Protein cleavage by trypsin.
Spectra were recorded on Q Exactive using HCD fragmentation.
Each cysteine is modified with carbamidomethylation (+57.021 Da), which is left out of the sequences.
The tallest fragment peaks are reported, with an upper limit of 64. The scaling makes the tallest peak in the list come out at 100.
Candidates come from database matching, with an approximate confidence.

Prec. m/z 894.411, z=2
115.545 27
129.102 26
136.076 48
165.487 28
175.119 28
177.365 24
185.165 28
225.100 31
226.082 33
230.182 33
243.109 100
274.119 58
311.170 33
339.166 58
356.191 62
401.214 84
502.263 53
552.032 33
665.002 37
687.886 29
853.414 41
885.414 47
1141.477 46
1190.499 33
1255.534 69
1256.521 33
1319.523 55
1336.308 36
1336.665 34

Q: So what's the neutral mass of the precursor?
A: Multiplying (m/z − 1.00728) by 2 gives a neutral mass of 1786.807 Da.

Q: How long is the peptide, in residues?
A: The peptide is 14 residues long.

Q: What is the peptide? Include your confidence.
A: QNLIECM(+15.99)FSFTPER, firm, 99%

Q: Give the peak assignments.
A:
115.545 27 none
129.102 26 none
136.076 48 none
165.487 28 none
175.119 28 y1
177.365 24 none
185.165 28 none
225.100 31 b2-H2O
226.082 33 b2-NH3
230.182 33 none
243.109 100 b2
274.119 58 none
311.170 33 none
339.166 58 b3-NH3
356.191 62 b3
401.214 84 y3
502.263 53 y4
552.032 33 none
665.002 37 none
687.886 29 none
853.414 41 none
885.414 47 prec-H2O++
1141.477 46 none
1190.499 33 y9
1255.534 69 y10-CH4SO
1256.521 33 none
1319.523 55 y10
1336.308 36 none
1336.665 34 none

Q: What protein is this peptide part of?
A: BAHD family acyltransferase, clade V (LOC112293457, A9RLD4), residues 218 to 231.